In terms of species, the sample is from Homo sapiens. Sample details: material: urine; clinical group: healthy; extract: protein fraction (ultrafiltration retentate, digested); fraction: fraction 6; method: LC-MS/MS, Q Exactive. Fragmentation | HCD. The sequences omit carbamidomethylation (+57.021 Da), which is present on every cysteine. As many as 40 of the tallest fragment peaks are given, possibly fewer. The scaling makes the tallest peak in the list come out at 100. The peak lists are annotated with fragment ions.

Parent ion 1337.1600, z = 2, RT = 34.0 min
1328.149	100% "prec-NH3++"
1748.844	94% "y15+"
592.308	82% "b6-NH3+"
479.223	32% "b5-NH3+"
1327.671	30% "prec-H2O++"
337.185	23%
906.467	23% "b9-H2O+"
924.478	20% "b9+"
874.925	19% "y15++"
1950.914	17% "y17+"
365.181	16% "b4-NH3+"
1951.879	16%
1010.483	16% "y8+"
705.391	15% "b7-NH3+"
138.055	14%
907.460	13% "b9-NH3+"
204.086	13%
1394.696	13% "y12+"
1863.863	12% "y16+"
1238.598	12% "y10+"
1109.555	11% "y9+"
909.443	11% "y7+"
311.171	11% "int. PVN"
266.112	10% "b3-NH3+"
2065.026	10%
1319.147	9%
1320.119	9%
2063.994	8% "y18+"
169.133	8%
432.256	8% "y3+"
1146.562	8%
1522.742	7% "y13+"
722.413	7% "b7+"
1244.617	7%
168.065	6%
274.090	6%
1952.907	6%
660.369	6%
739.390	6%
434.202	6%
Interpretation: QGPVNLLSDPEQGVEVTGQYEREK with an M+1 precursor
Estimated confidence: 90%
Protein match: Inter-alpha-trypsin inhibitor heavy chain H4 (ITIH4, Q14624)
Protein's organism: Homo sapiens
Residues the ladder does not order: Q1-L6, P10-E11, G13-V14, G18-E21, R22-K24